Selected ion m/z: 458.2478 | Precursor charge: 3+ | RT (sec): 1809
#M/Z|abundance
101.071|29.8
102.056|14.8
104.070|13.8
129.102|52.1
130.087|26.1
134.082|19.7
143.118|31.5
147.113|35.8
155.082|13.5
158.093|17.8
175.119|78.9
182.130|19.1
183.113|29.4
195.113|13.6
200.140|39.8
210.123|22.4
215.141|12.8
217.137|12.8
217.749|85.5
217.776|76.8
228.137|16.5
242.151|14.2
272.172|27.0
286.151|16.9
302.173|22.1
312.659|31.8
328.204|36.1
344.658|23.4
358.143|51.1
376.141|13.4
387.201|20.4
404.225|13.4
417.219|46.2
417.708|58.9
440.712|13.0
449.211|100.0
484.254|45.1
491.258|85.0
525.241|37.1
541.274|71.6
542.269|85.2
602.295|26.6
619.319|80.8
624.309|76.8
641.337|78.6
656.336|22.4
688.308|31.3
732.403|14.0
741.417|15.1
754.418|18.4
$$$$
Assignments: b4 (542.269); y4 (491.258); y5 (619.319); y1 (175.119); b5 (641.337); b5-17 (624.309); b4-17 (525.241); b5-17^2 (312.659); a1 (101.071); y5-17 (602.295); y3-17 (387.201); b2-18^2 (134.082); b6 (754.418); y1-17 (158.093); y2-17 (286.151); int LQ (242.151); y6 (732.403); y3 (404.225)
Matches:
1) QRAE[Carbamidomethyl]VLQSTQR, 35%
2) [Carbamidomethyl]-QRAEVLQSTQR, 25%
Positional isomers that this scan does not fully resolve.
Observed mass: 1371.722 Da

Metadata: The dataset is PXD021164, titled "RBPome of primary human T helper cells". Taxonomy: Homo sapiens. The sample: material: induced regulatory CD4+ T cells; treatment: UV crosslinking; extract: oligo-dT RNA interactome capture eluate, RNase treated. Digested with trypsin. The spectra come from Q Exactive HF, and fragmentation was by HCD.